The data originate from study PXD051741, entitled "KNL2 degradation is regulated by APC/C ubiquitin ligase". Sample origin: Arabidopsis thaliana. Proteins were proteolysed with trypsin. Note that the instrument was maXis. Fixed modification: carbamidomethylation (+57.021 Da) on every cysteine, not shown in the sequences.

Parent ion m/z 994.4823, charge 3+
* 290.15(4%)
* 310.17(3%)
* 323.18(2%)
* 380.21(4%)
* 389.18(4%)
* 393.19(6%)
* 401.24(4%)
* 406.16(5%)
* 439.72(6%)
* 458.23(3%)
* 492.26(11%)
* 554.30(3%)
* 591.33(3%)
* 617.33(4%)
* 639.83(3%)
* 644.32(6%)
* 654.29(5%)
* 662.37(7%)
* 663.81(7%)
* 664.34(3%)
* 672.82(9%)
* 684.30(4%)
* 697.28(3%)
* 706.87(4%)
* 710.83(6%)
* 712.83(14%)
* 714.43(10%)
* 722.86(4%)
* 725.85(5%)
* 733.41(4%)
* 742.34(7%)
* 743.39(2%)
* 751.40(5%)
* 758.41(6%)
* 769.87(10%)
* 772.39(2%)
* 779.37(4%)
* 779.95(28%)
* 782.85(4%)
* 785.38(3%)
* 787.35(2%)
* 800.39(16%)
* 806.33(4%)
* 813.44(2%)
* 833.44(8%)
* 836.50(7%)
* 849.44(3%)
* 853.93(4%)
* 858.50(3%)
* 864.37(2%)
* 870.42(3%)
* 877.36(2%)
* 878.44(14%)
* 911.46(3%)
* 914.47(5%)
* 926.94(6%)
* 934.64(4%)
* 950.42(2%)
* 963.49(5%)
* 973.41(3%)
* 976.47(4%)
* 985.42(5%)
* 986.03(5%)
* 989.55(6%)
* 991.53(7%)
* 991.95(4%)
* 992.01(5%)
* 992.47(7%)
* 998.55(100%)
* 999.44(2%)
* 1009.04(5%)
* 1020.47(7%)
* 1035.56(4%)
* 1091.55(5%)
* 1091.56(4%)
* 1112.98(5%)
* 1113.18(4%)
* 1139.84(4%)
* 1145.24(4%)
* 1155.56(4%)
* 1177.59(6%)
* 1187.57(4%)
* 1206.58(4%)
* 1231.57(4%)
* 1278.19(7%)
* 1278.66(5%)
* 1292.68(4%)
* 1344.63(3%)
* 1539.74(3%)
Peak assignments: 393.19: y3, 492.26: y4, 591.33: y5, 662.37: y6, 733.41: y7, 963.49: y9, 1091.55: y10, 1206.58: y11, 769.87: y14²⁺, 800.39: b7, 1231.57: b11, 1344.63: b12, 684.30: b6-NH3
Assignment: QWVDTAVSTENLVQGFDQETAAVVM[Oxidation]AR
P(correct): 90%
Elemental formula: C128H201N35O45S; Mass error: +0.5 ppm; Matched intensity: 15%; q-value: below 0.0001; Order taken from the database: Q1-V7, S8-N11, Q14-F16, E19-T20, M25-R27